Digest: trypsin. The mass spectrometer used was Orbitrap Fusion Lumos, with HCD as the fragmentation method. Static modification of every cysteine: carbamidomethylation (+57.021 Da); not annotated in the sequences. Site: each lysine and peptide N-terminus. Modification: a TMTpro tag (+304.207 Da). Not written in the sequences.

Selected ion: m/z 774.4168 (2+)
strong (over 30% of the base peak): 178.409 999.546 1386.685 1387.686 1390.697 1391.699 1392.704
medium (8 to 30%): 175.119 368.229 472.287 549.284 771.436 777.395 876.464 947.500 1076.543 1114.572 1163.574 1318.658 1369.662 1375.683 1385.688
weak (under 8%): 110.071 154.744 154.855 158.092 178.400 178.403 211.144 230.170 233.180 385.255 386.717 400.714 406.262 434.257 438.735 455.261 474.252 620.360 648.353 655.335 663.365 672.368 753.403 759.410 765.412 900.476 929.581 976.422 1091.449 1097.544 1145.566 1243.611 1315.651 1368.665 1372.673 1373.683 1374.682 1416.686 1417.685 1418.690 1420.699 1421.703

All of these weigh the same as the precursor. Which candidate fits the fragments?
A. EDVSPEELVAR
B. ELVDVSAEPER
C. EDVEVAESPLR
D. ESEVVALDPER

Option C. The matched b and y ions number 7 for A, 3 for B, 16 for C and 3 for D.

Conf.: very high
Ions assigned: 158.092 (y1-NH3), 175.119 (y1), 368.229 (y3-NH3), 385.255 (y3), 406.262 (a1), 434.257 (b1), 455.261 (y4-NH3), 472.287 (y4), 549.284 (b2), 620.360 (a3), 648.353 (b3), 655.335 (y6-NH3), 672.368 (y6), 765.412 (precursor-H2O++), 771.436 (y7), 777.395 (b4), 876.464 (b5), 900.476 (y8), 947.500 (b6), 999.546 (y9), 1076.543 (b7), 1097.544 (y10-NH3), 1114.572 (y10), 1145.566 (b8-H2O), 1163.574 (b8)